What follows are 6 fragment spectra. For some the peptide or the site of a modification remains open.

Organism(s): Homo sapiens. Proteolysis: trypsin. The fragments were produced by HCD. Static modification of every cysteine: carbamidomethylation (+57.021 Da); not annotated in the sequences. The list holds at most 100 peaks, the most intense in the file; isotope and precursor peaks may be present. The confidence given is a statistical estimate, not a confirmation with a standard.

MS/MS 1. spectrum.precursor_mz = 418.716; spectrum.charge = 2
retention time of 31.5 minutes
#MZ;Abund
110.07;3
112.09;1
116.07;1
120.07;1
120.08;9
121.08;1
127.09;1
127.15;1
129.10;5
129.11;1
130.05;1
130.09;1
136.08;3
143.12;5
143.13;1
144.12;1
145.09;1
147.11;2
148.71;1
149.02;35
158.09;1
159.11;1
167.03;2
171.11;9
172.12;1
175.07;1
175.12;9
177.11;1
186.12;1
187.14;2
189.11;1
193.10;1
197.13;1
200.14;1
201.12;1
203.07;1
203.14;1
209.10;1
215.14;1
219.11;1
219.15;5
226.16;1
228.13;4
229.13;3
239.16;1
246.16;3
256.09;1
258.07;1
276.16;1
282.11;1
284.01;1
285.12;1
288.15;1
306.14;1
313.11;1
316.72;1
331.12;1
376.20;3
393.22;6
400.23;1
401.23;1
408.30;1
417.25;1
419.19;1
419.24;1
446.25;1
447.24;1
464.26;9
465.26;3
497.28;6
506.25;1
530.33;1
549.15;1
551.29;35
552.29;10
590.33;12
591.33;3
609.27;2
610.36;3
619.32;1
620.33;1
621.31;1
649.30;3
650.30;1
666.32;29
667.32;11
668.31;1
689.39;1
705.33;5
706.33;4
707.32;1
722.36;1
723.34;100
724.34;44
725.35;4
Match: IGN(+0.98)SAFAR
Certainty: near certain, 99%
Modifications: deamidation on N3
Molecular formula: C36H57N11O12
Monoisotopic mass: 835.4188 Da
Protein's organism: Homo sapiens
Assigned peaks: immonium R-NH3 (112.09), immonium F (120.08), immonium F M+1 (121.08), a2 (143.12), a2 M+1 (144.12), y1-NH3 (158.09), b2 (171.11), b2 M+1 (172.12), N(+0.98)S-CO internal (175.07), y1 (175.12), N(+0.98)S internal (203.07), AF internal (219.11), y2-NH3 (229.13), y2 (246.16), SAF internal (306.14), GN(+0.98)SA internal (331.12), y3-NH3 (376.20), y3 (393.22), y4 (464.26), y5 (551.29), y5 M+1 (552.29), y6 (666.32), y6 M+1 (667.32), y7-H2O (705.33), y7 (723.34), y7 M+1 (724.34), y7 M+2 (725.35)

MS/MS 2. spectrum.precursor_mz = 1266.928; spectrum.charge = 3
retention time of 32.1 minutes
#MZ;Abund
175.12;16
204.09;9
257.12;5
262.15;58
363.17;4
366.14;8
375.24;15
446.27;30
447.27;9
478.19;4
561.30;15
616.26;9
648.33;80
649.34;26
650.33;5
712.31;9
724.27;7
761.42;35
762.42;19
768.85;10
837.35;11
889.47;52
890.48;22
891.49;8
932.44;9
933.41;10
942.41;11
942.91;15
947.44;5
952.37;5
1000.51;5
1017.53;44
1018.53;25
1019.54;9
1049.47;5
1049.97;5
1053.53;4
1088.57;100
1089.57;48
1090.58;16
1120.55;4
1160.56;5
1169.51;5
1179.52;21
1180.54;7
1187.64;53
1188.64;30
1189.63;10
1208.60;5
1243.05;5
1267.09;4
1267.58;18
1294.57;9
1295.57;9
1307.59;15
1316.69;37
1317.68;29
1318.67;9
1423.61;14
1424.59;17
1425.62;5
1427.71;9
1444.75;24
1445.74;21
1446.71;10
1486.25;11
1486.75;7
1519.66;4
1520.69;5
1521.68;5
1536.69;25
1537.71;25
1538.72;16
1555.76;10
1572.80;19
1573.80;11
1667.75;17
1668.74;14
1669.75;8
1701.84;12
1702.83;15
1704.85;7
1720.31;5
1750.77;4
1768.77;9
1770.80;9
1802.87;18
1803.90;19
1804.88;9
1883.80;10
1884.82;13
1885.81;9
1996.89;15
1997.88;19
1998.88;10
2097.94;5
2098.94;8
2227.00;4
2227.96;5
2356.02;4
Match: AYQDMDIDKVDELMTDITEQQEVAQQISDAISR
Certainty: near certain, 99%
Modifications: none
Molecular formula: C158H256N42O62S2
Monoisotopic mass: 3797.7612 Da
Protein's organism: Homo sapiens
Assigned peaks: y1 (175.12), QQ internal (257.12), y2 (262.15), b3 (363.17), y3 (375.24), y4 (446.27), y4 M+1 (447.27), b4 (478.19), y5 (561.30), y6 (648.33), y6 M+1 (649.34), b12++ (712.31), b6 (724.27), y7 (761.42), y7 M+1 (762.42), b13++ (768.85), b7 (837.35), y8 (889.47), y8 M+1 (890.48), y8 M+2 (891.49), b16-H2O++ (933.41), b16++ (942.41), b16++ M+1 (942.91), b8 (952.37), y9-NH3 (1000.51), y9 (1017.53), y9 M+1 (1018.53), y9 M+2 (1019.54), b18++ (1049.47), b18++ M+1 (1049.97), y10 (1088.57), y10 M+1 (1089.57), y10 M+2 (1090.58), b20-NH3++ (1169.51), b10 (1179.52), b10 M+1 (1180.54), y11 (1187.64), y11 M+1 (1188.64), b11 (1294.57), b11 M+1 (1295.57), y12 (1316.69), b12 (1423.61), y13-NH3 (1427.71), y13 (1444.75), y13 M+1 (1445.74), b26++ (1519.66), b13 (1536.69), y14-NH3 (1555.76), y14 (1572.80), y14 M+1 (1573.80), b14 (1667.75), y15 (1701.84), b15-H2O (1750.77), b15 (1768.77), y16 (1802.87), b16 (1883.80), b17 (1996.89), b17 M+1 (1997.88), b17 M+2 (1998.88), b18 (2097.94), b18 M+1 (2098.94), b19 (2227.00)

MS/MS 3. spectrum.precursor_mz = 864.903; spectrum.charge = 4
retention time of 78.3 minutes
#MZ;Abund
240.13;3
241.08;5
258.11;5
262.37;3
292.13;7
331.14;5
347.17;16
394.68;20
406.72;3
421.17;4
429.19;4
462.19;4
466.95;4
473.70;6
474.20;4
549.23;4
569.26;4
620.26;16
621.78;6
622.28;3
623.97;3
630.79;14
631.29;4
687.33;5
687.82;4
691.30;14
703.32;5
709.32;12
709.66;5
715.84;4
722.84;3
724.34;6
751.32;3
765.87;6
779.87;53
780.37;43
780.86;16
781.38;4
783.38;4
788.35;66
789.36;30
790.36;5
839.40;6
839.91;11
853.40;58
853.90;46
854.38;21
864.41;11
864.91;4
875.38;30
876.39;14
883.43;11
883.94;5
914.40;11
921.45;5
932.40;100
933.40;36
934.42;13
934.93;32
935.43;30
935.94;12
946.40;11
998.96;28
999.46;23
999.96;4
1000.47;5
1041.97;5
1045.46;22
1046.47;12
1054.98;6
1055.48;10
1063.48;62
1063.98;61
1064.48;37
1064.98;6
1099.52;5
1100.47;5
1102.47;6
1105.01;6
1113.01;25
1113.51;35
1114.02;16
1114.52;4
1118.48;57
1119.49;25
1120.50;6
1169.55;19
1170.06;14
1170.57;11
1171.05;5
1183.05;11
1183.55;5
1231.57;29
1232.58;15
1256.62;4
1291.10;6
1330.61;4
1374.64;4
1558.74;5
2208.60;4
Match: DTDRFSSHVGGTLGQFYQEVLWGSPAASDDGR via the M+1 peak
Certainty: very likely, 90%
Modifications: none
Molecular formula: C150H219N43O52
Monoisotopic mass: 3454.5814 Da
Protein's organism: Homo sapiens
Assigned peaks: PAA internal (240.13), QE internal (258.11), YQ internal (292.13), WGS internal (331.14), y3 (347.17), y8++ (394.68), y9-H2O++ (429.19), y4 (462.19), b8++ (473.70), b8++ M+1 (474.20), y5 (549.23), b16+++ (569.26), y6 (620.26), b12-H2O++ (621.78), b12-H2O++ M+1 (622.28), b12++ (630.79), b12++ M+1 (631.29), b13++ (687.33), y7 (691.30), b19+++ (709.32), b19+++ M+1 (709.66), b14++ (715.84), b15++ (779.87), b15++ M+1 (780.37), b15++ M+2 (780.86), y8 (788.35), y8 M+1 (789.36), y8 M+2 (790.36), b16++ (853.40), b16++ M+1 (853.90), y9 (875.38), y9 M+1 (876.39), y10-H2O (914.40), y10 (932.40), y10 M+1 (933.40), b17++ (934.93), b17++ M+1 (935.43), b17++ M+2 (935.94), b8 (946.40), b18++ (998.96), b18++ M+1 (999.46), b18++ M+2 (999.96), b18++ M+3 (1000.47), y19++ (1041.97), b9 (1045.46), b9 M+1 (1046.47), b19-NH3++ (1054.98), b19-NH3++ M+1 (1055.48), b19++ (1063.48), b19++ M+1 (1063.98), b19++ M+2 (1064.48), b19++ M+3 (1064.98), y11-H2O (1100.47), b10 (1102.47), b20++ (1113.01), b20++ M+1 (1113.51), b20++ M+2 (1114.02), b20++ M+3 (1114.52), y11 (1118.48), y11 M+1 (1119.49), y11 M+2 (1120.50), b21++ (1169.55), b21++ M+1 (1170.06), b21++ M+2 (1170.57), y12 (1231.57), y12 M+1 (1232.58), b23++ (1291.10), y13 (1330.61), b25-NH3++ (1374.64), b15 (1558.74)

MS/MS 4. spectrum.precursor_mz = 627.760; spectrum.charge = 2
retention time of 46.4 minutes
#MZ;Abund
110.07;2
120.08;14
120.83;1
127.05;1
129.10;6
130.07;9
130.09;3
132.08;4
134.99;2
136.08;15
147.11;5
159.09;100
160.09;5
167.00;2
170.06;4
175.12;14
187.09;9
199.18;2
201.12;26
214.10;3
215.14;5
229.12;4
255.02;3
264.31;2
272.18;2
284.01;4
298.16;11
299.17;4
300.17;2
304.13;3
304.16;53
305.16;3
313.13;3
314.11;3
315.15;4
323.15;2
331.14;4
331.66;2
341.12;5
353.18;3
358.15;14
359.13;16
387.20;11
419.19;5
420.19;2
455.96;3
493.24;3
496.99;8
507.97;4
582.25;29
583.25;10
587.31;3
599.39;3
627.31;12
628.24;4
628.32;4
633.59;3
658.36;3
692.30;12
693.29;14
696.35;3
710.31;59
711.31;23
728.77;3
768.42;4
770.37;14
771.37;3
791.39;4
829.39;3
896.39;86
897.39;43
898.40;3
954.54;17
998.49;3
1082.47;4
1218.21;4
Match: N(+0.98)GWWQYDER
Certainty: near certain, 99%
Modifications: deamidation on N1
Molecular formula: C57H71N15O18
Monoisotopic mass: 1253.5102 Da
Protein's organism: Homo sapiens
Assigned peaks: immonium Y (136.08), immonium W (159.09), immonium W M+1 (160.09), y1 (175.12), y2 (304.16), y2 M+1 (305.16), WQ internal (315.15), a3 (331.14), b3-H2O (341.12), b3 (359.13), y3 (419.19), y3 M+1 (420.19), y4 (582.25), y4 M+1 (583.25), y5-H2O (692.30), y5-NH3 (693.29), y5 (710.31), y5 M+1 (711.31), y6 (896.39), y6 M+1 (897.39), y7 (1082.47)

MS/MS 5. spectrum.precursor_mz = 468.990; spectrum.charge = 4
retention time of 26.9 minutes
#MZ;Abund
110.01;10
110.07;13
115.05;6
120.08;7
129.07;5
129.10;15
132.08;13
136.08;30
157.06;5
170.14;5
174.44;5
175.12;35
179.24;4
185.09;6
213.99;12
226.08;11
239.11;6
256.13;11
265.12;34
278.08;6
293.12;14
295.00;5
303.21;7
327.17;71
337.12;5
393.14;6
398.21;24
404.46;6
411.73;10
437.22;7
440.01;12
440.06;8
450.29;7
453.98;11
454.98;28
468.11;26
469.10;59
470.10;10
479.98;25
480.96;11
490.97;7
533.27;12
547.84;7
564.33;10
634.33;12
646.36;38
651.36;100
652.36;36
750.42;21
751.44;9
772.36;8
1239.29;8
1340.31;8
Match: NQQITHAN(+0.98)NTVSNFKR
Certainty: long shot, 30%
Next best: NQQITHANN(+0.98)TVSNFKR - long shot, 25%; NQQ(+0.98)ITHANNTVSNFKR - long shot, 20%; N(+0.98)QQITHANNTVSNFKR - long shot, 10%; other - long shot, 15%
Protein's organism: Homo sapiens
Assigned peaks (first sequence): immonium H (110.07), immonium F (120.08), y1 (175.12), b2-NH3 (226.08), y2 (303.21), y3 (450.29), y4 (564.33), y5-NH3 (634.33), y5 (651.36), y5 M+1 (652.36), y6 (750.42)

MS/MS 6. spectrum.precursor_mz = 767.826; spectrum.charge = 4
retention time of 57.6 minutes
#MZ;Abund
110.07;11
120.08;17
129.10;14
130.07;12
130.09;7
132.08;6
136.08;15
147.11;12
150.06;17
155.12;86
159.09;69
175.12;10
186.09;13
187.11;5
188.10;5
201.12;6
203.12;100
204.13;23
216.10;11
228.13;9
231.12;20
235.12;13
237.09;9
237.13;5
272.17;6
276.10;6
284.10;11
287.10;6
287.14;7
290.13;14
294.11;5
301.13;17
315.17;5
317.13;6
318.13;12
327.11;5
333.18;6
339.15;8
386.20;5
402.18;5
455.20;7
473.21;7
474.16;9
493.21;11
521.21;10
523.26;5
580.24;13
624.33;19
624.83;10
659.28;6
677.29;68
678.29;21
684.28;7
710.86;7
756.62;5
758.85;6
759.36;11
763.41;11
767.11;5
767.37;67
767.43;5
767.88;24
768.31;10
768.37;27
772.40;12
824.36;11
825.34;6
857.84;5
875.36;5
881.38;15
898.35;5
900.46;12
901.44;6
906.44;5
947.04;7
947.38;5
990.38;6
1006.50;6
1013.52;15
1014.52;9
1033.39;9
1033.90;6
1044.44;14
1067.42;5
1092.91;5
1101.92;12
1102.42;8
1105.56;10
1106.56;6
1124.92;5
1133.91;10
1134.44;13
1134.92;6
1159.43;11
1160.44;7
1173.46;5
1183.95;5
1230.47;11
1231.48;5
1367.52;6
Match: VMWNTAVHSEFM(+15.99)HDHADYGFPSCEGK
Certainty: very likely, 90%
Modifications: oxidation on M12
Molecular formula: C134H186N36O42S3
Monoisotopic mass: 3067.2687 Da
Protein's organism: Homo sapiens
Assigned peaks: immonium H (110.07), immonium F (120.08), y1-H2O (129.10), y1-NH3 (130.09), immonium Y (136.08), y1 (147.11), immonium W (159.09), y2-NH3 (187.11), a2 (203.12), y2 (204.13), b2 (231.12), NTA internal (287.14), y3-H2O (315.17), y3 (333.18), y6++ (339.15), NTAV internal (386.20), WNT internal (402.18), WNTA internal (473.21), PSCE internal (474.16), y4 (493.21), y5 (580.24), y6-H2O (659.28), y6 (677.29), y6 M+1 (678.29), y12++ (684.28), y7 (824.36), y8 (881.38), y9 (1044.44)